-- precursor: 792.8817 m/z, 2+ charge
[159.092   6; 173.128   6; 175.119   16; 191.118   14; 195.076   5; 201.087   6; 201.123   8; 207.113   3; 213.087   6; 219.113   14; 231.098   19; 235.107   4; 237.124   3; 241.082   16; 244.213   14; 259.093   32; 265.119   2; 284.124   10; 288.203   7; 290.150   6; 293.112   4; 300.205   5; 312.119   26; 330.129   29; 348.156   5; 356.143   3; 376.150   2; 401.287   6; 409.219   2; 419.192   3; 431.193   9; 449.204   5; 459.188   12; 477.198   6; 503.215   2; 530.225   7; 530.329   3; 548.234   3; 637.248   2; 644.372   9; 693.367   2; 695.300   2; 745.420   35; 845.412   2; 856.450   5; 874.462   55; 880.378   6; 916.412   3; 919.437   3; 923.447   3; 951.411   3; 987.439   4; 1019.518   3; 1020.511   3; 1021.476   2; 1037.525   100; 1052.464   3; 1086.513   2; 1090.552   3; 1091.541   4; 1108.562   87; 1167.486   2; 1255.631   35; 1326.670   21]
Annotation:
175.119 y1
288.203 y2
401.287 y3
530.329 y4
644.372 y5
745.420 y6
874.462 y7
1037.525 y8
1108.562 y9
1255.631 y10
1326.670 y11
259.093 b2
330.129 b3
477.198 b4
548.234 b5
856.450 y7-H2O
1019.518 y8-H2O
1090.552 y9-H2O
1091.541 y9-NH3
241.082 b2-H2O
312.119 b3-H2O
459.188 b4-H2O
530.225 b5-H2O
231.098 a2
449.204 a4
191.118 int(AF-CO)
201.087 int(EA)
207.113 int(AY-CO)
219.113 int(AF)
235.107 int(AY)
265.119 int(YE-CO)
290.150 int(AFA)
293.112 int(YE)
348.156 int(EAF)
419.192 int(EAFA)
Best match: EEAFAYETNEILR, 99%
Modified residues: none
Monoisotopic mass: 1583.7468 Da
Precursor error: +1.3 ppm
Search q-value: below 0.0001
Protein's organism: Entamoeba histolytica
Neutral mass: 1583.749 Da

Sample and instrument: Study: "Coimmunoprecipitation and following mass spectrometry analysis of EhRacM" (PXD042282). Organism(s): Entamoeba histolytica HM-1:IMSS. Conditions of this sample: strain: HM-1:IMSS; material: trophozoites; genotype: HA-EhRacM overexpression; treatment: DSP crosslinking; medium: BIS medium; extract: anti-HA co-immunoprecipitation eluate. Cleavage enzyme: trypsin. The mass spectrometer was Orbitrap Fusion Lumos.